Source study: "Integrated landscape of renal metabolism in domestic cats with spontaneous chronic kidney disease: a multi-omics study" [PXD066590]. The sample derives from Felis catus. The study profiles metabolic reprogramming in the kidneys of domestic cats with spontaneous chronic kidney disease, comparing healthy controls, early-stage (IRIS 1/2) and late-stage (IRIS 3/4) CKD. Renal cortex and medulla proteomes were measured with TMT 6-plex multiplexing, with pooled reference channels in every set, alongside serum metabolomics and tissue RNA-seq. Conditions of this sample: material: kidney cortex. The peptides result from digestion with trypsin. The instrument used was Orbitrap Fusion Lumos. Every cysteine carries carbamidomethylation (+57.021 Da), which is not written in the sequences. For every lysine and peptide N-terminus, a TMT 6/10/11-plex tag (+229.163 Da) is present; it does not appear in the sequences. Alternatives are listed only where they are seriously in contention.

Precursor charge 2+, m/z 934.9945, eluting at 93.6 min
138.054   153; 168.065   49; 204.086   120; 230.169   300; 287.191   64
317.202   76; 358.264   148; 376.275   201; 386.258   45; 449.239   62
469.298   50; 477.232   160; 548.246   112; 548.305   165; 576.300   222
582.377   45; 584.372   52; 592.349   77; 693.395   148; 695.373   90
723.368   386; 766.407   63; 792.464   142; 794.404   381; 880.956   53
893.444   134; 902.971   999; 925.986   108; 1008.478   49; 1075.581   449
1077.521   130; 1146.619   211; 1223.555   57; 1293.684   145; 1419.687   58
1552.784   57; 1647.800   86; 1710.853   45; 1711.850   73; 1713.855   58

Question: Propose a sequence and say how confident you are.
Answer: SCVFAPADVTSEK 0.99

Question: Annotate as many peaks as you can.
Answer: 230.169: intact tag, 317.202: b_1, 358.264: y_1-H2O, 376.275: y_1, 449.239: a_2, 477.232: b_2, 548.305: a_3, 576.300: b_3, 592.349: y_3, 693.395: y_4, 695.373: a_4, 723.368: b_4, 766.407: a_5, 792.464: y_5, 794.404: b_5, 925.986: prec-H2O++, 1075.581: y_8, 1077.521: b_8, 1146.619: y_9, 1293.684: y_10, 1552.784: y_12

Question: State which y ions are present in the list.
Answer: y1, y3, y4, y5, y8, y9, y10 and y12.

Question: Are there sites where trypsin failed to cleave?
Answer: No missed cleavages.

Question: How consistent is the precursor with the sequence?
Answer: Theory gives m/z 934.9950; the error is then -0.6 ppm.

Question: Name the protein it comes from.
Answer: Ketoreductase domain-containing protein (HSD17B10, A0ABI7W894), residues 57 to 69.